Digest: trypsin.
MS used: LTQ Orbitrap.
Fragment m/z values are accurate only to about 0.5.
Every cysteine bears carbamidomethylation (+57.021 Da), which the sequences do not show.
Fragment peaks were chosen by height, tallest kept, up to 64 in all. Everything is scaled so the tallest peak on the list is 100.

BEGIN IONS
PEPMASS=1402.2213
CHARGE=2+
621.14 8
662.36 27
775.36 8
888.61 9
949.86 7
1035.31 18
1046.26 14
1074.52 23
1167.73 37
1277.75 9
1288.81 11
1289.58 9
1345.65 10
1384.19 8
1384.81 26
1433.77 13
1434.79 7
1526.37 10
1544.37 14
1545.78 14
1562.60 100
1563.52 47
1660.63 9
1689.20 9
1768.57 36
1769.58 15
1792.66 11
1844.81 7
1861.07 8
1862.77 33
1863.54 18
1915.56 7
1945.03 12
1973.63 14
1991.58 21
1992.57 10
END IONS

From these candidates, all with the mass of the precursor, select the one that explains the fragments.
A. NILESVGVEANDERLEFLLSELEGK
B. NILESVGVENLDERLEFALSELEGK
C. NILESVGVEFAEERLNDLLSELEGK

Candidate A.

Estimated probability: 99%
Assignments:
y13	1562.60
y13 isotope	1563.52
y21++	1167.73
b16	1768.57
y16	1862.77
y6	662.36
y19++	1074.52
y17	1991.58
y9	1035.31
b16 isotope	1769.58
y18++	1046.26
y17-H2O	1973.63
y12	1433.77
y23++	1288.81
b14	1526.37
y17 isotope	1992.57
y14-NH3	1660.63
y11	1277.75
y7	775.36
b17	1915.56
y16-H2O	1844.81
y12 isotope	1434.79